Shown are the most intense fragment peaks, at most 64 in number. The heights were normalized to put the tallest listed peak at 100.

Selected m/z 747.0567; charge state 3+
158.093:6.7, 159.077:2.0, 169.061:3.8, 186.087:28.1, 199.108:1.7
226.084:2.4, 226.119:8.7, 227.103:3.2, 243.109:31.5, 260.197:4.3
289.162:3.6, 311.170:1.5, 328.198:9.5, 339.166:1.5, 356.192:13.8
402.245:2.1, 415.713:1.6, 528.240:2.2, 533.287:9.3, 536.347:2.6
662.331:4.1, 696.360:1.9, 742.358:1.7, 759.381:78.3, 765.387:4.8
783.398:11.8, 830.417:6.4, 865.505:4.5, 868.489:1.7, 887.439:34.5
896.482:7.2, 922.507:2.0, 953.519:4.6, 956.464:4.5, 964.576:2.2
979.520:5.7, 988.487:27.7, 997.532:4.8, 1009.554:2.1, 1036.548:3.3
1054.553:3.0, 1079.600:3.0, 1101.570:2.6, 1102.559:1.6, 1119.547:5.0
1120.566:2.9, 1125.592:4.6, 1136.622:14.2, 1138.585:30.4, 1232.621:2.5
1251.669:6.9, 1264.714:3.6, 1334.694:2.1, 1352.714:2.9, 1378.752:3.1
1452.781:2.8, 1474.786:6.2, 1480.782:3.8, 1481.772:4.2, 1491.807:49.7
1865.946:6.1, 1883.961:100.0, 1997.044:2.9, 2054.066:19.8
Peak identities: 289.162 is y3 +GGR | 402.245 is y4 +L | 533.287 is y5 +M | 662.331 is y6 +E | 759.381 is y7 +P | 830.417 is y8 +A | 415.713 is y8^2 | 887.439 is y9 +G | 988.487 is y10 +T | 1101.570 is y11 +I | 1883.961 is y18 | 1997.044 is y19 +I | 2054.066 is y20 +G | 186.087 is b2 +NA | 243.109 is b3 +G | 356.192 is b4 +I | 922.507 is b9 | 1138.585 is b11 +SE | 1251.669 is b12 +I | 1352.714 is b13 +T | 1480.782 is b15 +GA | 742.358 is y7-NH3 | 1865.946 is y18-H2O | 169.061 is b2-NH3 | 226.084 is b3-NH3 | 339.166 is b4-NH3 | 1120.566 is b11-H2O | 1334.694 is b13-H2O | 696.360 is b14-H2O^2 | 158.093 is a2 | 328.198 is a4 | 1452.781 is a15 | 159.077 is int TG | 199.108 is int PE-CO | 226.119 is int GAP | 227.103 is int PE | 1481.772 is b15 M+1
Likeliest peptide: NAGIPVRDVSEITGAPEMLGGR
Confidence: secure
Mods: none | Formula: C94H159N29O32S | Precursor error: +2.5 ppm | Explained intensity: 74% | Backbone bonds with an ion: 13 of 21 | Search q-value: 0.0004 | From protein: Bifunctional purine biosynthesis protein ATIC (NEMVEDRAFT_v1g170139, A7SFU6) | Position in protein: 46-67 | Observed mass: 2238.148 Da

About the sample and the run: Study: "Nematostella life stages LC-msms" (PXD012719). The sample was prepared from Nematostella vectensis. Digestion: trypsin. The data come from Q Exactive. Where isotope peaks gave a fragment's charge, it was converted to its singly charged m/z.